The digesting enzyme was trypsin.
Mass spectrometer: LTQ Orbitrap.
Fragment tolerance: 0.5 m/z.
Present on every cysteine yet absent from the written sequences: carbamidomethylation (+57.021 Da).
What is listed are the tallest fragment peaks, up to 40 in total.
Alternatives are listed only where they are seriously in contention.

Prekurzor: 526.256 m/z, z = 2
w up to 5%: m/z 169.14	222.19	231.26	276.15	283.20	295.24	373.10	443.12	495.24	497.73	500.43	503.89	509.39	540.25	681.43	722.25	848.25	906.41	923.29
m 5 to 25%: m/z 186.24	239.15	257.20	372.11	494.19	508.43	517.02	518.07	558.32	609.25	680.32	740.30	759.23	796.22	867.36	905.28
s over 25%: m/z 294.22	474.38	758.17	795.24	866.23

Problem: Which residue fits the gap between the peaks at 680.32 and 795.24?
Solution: That is a gap of 114.92, so it matches aspartate (D) (residue mass 115.03).

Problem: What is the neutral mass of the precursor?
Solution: 1050.497 Da, i.e. (m/z − 1.00728) × 2.

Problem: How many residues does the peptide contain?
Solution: The peptide is 10 residues long.

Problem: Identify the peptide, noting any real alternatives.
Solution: GKADADAEFK
Estimated probability: 0.99

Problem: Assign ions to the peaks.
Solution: b2-NH3 = 169.14; b2 = 186.24; b5 2+ = 222.19; b3-H2O = 239.15; b3 = 257.20; y2-H2O = 276.15; y2 = 294.22; b4 = 372.11; b4 13C = 373.10; b5 = 443.12; y4 = 494.19; y4 13C = 495.24; y9 2+ = 497.73; parent-H2O 2+ = 517.02; b6-H2O = 540.25; b6 = 558.32; y5 = 609.25; y6 = 680.32; y6 13C = 681.43; b8-H2O = 740.30; b8 = 758.17; b8 13C = 759.23; y7 = 795.24; y7 13C = 796.22; y8-H2O = 848.25; y8 = 866.23; y8 13C = 867.36; b9 = 905.28; b9 13C = 906.41

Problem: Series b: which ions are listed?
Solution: b2, b3, b4, b5, b6, b8 and b9.

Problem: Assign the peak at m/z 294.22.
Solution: Ion: y2. m/z: 294.22. Corresponds to the last 2 residues (FK), charge 1+.